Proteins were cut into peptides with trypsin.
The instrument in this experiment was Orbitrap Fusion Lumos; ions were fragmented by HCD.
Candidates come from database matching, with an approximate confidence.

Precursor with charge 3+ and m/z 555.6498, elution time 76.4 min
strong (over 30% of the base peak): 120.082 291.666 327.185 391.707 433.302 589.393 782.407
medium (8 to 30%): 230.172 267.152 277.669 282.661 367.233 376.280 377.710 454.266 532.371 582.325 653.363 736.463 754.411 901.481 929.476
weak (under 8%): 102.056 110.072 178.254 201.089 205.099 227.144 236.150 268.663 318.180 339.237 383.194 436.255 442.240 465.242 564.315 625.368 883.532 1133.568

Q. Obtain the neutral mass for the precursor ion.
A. 1663.928 Da = 3 × (m/z − 1.00728).

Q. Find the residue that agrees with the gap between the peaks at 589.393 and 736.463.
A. The gap is 147.070, which matches phenylalanine (F), residue mass 147.068.

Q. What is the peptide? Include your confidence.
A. [+229.1629]-HSQAEFFGVGK[+229.1629]
Conf.: 99%

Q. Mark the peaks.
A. 376.28 is y1; 433.30 is y2; 532.37 is y3; 589.39 is y4; 736.46 is y5; 883.53 is y6; 367.23 is b1; 454.27 is b2; 582.33 is b3; 291.67 is b3(2+); 653.36 is b4; 327.19 is b4(2+); 782.41 is b5; 391.71 is b5(2+); 929.48 is b6; 465.24 is b6(2+); 1133.57 is b8; 436.26 is b2-H2O; 564.32 is b3-H2O; 282.66 is b3-H2O(2+); 318.18 is b4-H2O(2+); 383.19 is b5-NH3(2+); 339.24 is a1; 625.37 is a4; 754.41 is a5; 901.48 is a6; 201.09 is int(AE); 205.10 is int(FG); 102.06 is imm. E; 110.07 is imm. H; 120.08 is imm. F; 230.17 is intact tag

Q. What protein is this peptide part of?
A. Permease (Dhaf_0047, B8FY11), residues 397 to 407.

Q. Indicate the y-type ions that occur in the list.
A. y1, y2, y3, y4, y5 and y6.